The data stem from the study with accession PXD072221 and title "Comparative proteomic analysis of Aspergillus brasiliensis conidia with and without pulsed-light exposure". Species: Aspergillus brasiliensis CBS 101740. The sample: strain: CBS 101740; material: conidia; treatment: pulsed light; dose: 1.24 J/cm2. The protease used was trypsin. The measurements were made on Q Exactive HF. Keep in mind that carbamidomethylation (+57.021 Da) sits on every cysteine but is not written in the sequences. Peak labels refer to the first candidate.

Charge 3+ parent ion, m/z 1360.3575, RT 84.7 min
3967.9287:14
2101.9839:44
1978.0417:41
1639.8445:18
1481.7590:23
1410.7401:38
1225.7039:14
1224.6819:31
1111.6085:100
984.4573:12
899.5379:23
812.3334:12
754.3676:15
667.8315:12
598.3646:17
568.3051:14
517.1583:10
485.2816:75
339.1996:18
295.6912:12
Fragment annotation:
int(PIQ) 339.20
y5 485.28
int(PIQSAA) 568.31
y6 598.36
y9 899.54
y11 1111.61
y12 1224.68
y14 1410.74
y15 1481.76
y17 1639.84
y20 1978.04
b18 2101.98
Ranking:
1) QILEEAENDLRSWESTTVPIQSAAGELPDSTLLPAAAR [uncertain]
Neutral mass: 4078.051 Da